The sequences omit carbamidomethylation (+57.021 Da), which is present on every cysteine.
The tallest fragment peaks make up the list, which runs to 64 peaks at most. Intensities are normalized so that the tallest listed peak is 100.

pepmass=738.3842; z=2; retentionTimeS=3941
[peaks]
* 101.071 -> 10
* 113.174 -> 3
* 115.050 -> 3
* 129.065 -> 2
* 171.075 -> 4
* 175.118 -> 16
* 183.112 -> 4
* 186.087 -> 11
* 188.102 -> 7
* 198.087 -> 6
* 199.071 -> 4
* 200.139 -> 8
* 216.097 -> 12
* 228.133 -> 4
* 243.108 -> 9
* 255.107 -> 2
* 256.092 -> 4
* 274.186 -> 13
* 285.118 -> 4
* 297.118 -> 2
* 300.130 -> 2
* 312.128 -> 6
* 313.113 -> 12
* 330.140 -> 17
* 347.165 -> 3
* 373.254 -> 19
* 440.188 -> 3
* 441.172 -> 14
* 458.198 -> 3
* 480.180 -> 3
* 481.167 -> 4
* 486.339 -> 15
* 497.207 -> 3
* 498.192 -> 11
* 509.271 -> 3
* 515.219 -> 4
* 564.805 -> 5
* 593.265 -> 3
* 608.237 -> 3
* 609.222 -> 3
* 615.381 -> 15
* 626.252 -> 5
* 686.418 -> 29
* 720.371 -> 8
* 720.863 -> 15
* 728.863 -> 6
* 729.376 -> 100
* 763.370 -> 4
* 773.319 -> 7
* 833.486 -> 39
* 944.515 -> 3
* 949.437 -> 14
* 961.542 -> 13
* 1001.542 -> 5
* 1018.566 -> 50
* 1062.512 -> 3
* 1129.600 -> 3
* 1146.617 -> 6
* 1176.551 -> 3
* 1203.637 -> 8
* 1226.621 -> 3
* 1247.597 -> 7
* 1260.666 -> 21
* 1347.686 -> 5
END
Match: QSGGQGQFAEIVVR (confidence 0.99)
Modifications: none
Formula: C63H102N20O21
Theoretical neutral mass: 1474.7528 Da
Protein: Elongation factor G, chloroplastic (AXG93_4577s1040, A0A176W5Y1)
Position in protein: 592-605
Observed mass: 1474.754 Da
Order not fixed by the main ion series: none
Annotation: y1 175.118, y2 274.186, y3 373.254, y4 486.339, y5 615.381, y6 686.418, y7 833.486, y8 961.542, y9 1018.566, y10 1146.617, y11 1203.637, y12 1260.666, y13 1347.686, b2 216.097, b4 330.140, b5 458.198, b6 515.219, y8-NH3 944.515, y9-NH3 1001.542, y10-NH3 1129.600, y10-H2O++ 564.805, b2-H2O 198.087, b2-NH3 199.071, b3-H2O 255.107, b3-NH3 256.092, b4-H2O 312.128, b4-NH3 313.113, b5-H2O 440.188, b5-NH3 441.172, b6-H2O 497.207, b6-NH3 498.192, b7-NH3 626.252, b8-NH3 773.319, a1 101.071, a2 188.102, parent-H2O++ 729.376, int. GG 115.050, int. GQ 186.087, int. GGQ 243.108, int. GGQG 300.130

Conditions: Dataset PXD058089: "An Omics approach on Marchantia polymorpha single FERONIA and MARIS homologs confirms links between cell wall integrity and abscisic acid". The sample comes from Marchantia polymorpha. Recorded for this sample: run type: fraction series; material: thallus with rhizoids; pooled conditions: Tak-1, Tak-2, Mpfer-1, Mpmri-1; extract: strong cation exchange fractionation; fraction: SCX fraction 5. Peptides were produced with trypsin as the protease. Run on Q Exactive Plus, fragmented with HCD.